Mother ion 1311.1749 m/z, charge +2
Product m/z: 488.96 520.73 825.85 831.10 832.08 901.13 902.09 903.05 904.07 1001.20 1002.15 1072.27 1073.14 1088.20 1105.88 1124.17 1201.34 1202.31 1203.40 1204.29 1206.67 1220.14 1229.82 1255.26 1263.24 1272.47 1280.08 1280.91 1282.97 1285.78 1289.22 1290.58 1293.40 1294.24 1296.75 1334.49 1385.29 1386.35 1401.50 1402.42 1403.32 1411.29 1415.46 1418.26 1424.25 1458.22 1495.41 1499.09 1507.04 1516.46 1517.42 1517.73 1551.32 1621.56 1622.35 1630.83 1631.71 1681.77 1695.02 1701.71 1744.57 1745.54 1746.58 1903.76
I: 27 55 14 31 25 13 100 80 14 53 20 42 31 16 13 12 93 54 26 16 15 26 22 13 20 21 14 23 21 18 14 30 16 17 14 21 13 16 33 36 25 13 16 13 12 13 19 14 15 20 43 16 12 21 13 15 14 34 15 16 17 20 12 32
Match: NFLTQDSADLDSIEAVANEVLK(tmt) (confidence 0.99)
Modified residues: a TMT 6/10/11-plex tag on K22 | Formula: C111[13C]4H186N27[15N]O41 | Explained intensity: 38% | Bonds covered: 9 of 21 | Protein match: Laminin subunit beta-1 (LAMB1, P07942) | Taxon: Homo sapiens
Assignments:
* 488.96 = y2
* 831.10 = y5
* 902.09 = y6
* 1001.20 = y7
* 1002.15 = y7 13C
* 1072.27 = y8
* 1073.14 = y8 13C
* 1088.20 = b10-NH3
* 1201.34 = y9
* 1202.31 = y9 13C
* 1220.14 = b11
* 1289.22 = b12-H2O
* 1401.50 = y11
* 1516.46 = y12
* 1744.57 = y14
* 1745.54 = y14 13C

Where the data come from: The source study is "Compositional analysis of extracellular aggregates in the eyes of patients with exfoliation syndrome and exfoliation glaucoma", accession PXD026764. The specimen is from Homo sapiens. Experimental condition: material: lens capsule; fraction: 21% acetonitrile elution step. Protease: trypsin. How were the spectra acquired? On Orbitrap Fusion, using CID. Fragments were measured at unit resolution, so match them within 0.5 m/z.